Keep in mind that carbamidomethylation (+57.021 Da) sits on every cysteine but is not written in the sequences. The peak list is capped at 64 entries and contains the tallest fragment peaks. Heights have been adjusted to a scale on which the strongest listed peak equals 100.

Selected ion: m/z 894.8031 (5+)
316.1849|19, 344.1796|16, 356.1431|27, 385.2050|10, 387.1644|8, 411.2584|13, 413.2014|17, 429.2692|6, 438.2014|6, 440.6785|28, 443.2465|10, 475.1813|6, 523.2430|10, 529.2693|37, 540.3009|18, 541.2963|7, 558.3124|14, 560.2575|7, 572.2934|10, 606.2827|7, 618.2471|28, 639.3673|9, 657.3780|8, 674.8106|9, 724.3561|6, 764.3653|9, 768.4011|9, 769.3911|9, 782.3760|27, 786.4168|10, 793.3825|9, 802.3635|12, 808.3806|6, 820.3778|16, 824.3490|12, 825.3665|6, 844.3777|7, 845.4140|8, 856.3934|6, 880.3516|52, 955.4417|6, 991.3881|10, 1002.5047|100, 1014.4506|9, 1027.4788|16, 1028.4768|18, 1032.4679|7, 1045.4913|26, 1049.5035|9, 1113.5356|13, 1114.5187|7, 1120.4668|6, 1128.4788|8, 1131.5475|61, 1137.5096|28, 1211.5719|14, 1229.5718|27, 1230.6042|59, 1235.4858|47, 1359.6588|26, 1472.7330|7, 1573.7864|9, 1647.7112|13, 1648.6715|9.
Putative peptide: EFQTGKEPQPSPPAQETGYSTLAQSYPSDLPEEPSS[+79.9663]PQER
Est. probability: 50%
Close rivals: EFQTGKEPQPSPPAQETGYSTLAQSYPSDLPEEPS[+79.9663]SPQER (10%); other (40%)
The site of the modification is ambiguous.
Measured neutral mass: 4468.979 Da
Matched peaks for the leading candidate:
316.1849|19 "n/a", 344.1796|16 "n/a", 356.1431|27 "internal-PEE", 385.2050|10 "n/a", 387.1644|8 "b3-H2O", 411.2584|13 "n/a", 413.2014|17 "internal-PSDL", 429.2692|6 "n/a", 438.2014|6 "n/a", 440.6785|28 "y7^2", 443.2465|10 "n/a", 475.1813|6 "n/a", 523.2430|10 "b9^2", 529.2693|37 "y4", 540.3009|18 "n/a", 541.2963|7 "n/a", 558.3124|14 "n/a", 560.2575|7 "n/a", 572.2934|10 "n/a", 606.2827|7 "b11-H2O^2", 618.2471|28 "y10^2", 639.3673|9 "n/a", 657.3780|8 "n/a", 674.8106|9 "n/a", 724.3561|6 "n/a", 764.3653|9 "n/a", 768.4011|9 "n/a", 769.3911|9 "n/a", 782.3760|27 "y7-H3PO4", 786.4168|10 "n/a", 793.3825|9 "n/a", 802.3635|12 "b7-H2O", 808.3806|6 "n/a", 820.3778|16 "b7", 824.3490|12 "y14^2", 825.3665|6 "n/a", 844.3777|7 "n/a", 845.4140|8 "n/a", 856.3934|6 "n/a", 880.3516|52 "y7", 955.4417|6 "b18^2", 991.3881|10 "y8-H2O", 1002.5047|100 "n/a", 1014.4506|9 "n/a", 1027.4788|16 "b9-H2O", 1028.4768|18 "b9-H2O M+1", 1032.4679|7 "n/a", 1045.4913|26 "b9", 1049.5035|9 "n/a", 1113.5356|13 "n/a", 1114.5187|7 "n/a", 1120.4668|6 "n/a", 1128.4788|8 "n/a", 1131.5475|61 "n/a", 1137.5096|28 "y10-H3PO4", 1211.5719|14 "b11-H2O", 1229.5718|27 "b11", 1230.6042|59 "n/a", 1235.4858|47 "y10", 1359.6588|26 "n/a", 1472.7330|7 "n/a", 1573.7864|9 "n/a", 1647.7112|13 "n/a", 1648.6715|9 "n/a".
Likely also present: TITLEVEPSDTIENVK/2 at m/z 894.47, with b3 at 316.1849 | b4 at 429.2692 | b5 at 558.3124 | b6 at 657.3780 | b7 at 786.4168 | y9 at 1002.5047 | y10 at 1131.5475 | y12 at 1359.6588 | y13 at 1472.7330 | y14 at 1573.7864

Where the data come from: Species in the dataset: Macaca mulatta and Rattus norvegicus. The proteins were cleaved with trypsin. What were the spectra measured on? Q Exactive.